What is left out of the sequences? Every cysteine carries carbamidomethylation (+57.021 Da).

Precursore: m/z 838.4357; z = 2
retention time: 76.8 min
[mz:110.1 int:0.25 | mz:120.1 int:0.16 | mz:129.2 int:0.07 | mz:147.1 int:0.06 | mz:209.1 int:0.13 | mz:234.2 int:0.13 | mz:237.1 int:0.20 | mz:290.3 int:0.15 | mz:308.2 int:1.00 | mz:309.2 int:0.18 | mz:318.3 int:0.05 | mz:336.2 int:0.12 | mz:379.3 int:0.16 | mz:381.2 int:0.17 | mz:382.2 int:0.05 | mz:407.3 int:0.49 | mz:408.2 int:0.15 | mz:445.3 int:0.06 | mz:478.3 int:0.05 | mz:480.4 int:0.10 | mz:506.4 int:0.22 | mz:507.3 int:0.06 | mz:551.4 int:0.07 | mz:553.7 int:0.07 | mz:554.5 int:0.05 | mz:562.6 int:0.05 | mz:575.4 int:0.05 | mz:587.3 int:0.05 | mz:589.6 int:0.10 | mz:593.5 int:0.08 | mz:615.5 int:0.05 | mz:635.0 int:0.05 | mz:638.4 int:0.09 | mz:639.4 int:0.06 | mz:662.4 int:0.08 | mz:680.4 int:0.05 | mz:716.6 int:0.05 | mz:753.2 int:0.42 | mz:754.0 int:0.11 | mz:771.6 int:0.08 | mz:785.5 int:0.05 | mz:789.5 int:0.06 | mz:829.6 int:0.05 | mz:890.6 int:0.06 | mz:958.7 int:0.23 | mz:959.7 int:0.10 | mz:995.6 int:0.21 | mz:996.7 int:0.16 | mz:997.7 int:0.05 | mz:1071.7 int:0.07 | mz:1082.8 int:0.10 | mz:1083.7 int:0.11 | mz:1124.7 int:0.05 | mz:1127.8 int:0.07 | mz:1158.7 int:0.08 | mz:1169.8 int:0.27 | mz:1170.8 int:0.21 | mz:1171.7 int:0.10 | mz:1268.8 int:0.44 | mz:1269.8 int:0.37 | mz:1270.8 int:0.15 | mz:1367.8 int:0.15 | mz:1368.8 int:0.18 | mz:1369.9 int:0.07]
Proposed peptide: EIFQSLGGQEDALIR
Confidence: probable, 90%
Modifications: none
Monoisotopic mass: 1674.8577 Da
Share of listed intensity explained: 8%
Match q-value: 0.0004
Protein match: Ubiquitin carboxyl-terminal hydrolase (TGME49_277895, S8G1F0)
Species: Toxoplasma gondii
Neutral mass: 1674.857 Da
What each peak is: 716.6 (y(6)); 958.7 (y(9)); 1158.7 (y(11)); 635.0 (y(12)-H2O 2+); 829.6 (parent-H2O 2+); 120.1 (F immonium); 959.7 (y(9) isotope)

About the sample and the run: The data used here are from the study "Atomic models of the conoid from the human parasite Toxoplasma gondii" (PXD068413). In terms of species, the sample is from Toxoplasma gondii. The proteins had been digested by trypsin. Acquisition was done on Orbitrap Eclipse. MS2 resolution: low (0.5 m/z tolerance).